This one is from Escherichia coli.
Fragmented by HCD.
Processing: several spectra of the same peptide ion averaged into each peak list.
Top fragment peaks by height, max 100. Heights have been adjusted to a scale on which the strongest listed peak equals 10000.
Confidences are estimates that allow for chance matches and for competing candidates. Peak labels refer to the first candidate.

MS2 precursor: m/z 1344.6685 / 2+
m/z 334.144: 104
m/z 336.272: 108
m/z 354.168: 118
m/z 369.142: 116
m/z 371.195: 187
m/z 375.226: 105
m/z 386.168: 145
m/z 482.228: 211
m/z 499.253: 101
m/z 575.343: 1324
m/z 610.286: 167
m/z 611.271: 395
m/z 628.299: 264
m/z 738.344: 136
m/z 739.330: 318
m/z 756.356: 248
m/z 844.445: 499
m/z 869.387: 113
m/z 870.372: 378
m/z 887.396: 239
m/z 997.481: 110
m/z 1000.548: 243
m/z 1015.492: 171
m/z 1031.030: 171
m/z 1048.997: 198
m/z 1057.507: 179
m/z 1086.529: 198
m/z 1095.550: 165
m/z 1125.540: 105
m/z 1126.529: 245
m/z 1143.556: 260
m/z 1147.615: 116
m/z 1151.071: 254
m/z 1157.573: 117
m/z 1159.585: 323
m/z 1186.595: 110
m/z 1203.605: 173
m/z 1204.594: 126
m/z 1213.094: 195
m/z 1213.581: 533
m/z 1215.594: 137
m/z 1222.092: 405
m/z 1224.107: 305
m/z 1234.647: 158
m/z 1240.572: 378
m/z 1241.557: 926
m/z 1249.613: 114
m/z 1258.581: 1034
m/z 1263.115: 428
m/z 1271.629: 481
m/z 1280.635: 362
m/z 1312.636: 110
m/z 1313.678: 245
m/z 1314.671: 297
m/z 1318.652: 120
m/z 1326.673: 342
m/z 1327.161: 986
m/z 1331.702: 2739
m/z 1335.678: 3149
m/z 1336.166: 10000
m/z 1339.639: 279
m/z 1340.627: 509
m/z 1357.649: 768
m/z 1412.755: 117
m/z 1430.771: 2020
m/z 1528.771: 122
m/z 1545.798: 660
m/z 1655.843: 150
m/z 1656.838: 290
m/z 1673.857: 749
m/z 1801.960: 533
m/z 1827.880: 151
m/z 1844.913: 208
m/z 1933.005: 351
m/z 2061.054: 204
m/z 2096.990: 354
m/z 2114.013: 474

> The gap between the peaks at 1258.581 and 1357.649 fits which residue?
Gap 99.068: valine (V), residue mass 99.068.

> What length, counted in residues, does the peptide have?
The peptide is 23 residues long.

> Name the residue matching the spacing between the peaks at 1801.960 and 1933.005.
The gap amounts to 131.045; the matching residue is methionine (M) at residue mass 131.040.

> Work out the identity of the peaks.
354.168 (b3-NH3); 371.195 (b3); 375.226 (y3); 386.168 (int(QEQ)); 482.228 (b4-NH3); 499.253 (b4); 575.343 (y5); 610.286 (b5-H2O); 611.271 (b5-NH3); 628.299 (b5); 738.344 (b6-H2O); 739.330 (b6-NH3); 756.356 (b6); 844.445 (y8); 869.387 (b7-H2O); 870.372 (b7-NH3); 887.396 (b7); 997.481 (b8-H2O); 1000.548 (y9); 1015.492 (b8); 1031.030 (y18^2+); 1048.997 (b18-NH3^2+); 1057.507 (b18^2+); 1095.550 (y19^2+); 1125.540 (b9-H2O); 1126.529 (b9-NH3); 1143.556 (b9); 1147.615 (y10); 1151.071 (y20-NH3^2+); 1157.573 (b20^2+); 1159.585 (y20^2+); 1213.094 (b21-H2O^2+); 1213.581 (b21-NH3^2+); 1215.594 (y21-NH3^2+); 1222.092 (b21^2+); 1224.107 (y21^2+); 1234.647 (y11); 1240.572 (b10-H2O); 1241.557 (b10-NH3); 1258.581 (b10); 1263.115 (b22-NH3^2+); 1271.629 (b22^2+); 1280.635 (y22^2+); 1314.671 (y12-NH3); 1331.702 (y12); 1335.678 (parent-H2O^2+); 1336.166 (parent-NH3^2+); 1339.639 (b11-H2O); 1340.627 (b11-NH3); 1357.649 (b11); 1412.755 (y13-H2O); 1430.771 (y13); 1528.771 (y14-NH3); 1545.798 (y14); 1655.843 (y15-H2O); 1656.838 (y15-NH3); 1673.857 (y15); 1801.960 (y16); 1827.880 (b15-NH3); 1844.913 (b15); 1933.005 (y17); 2061.054 (y18); 2096.990 (b18-NH3); 2114.013 (b18)

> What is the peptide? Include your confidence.
QLEQEQMKQDVPSFRPGDTVEVK, probability 99%

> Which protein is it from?
Large ribosomal subunit protein bL19 (rplS, P0A7K6), residues 7 to 29.

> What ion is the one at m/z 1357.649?
The peak at m/z 1357.649 is the ion b11, which here means the first 11 residues (QLEQEQMKQDV), charge 1+.

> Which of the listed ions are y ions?
y3, y5, y8, y9, y10, y11, y12, y13, y14, y15, y16, y17, y18, y19, y20, y21 and y22.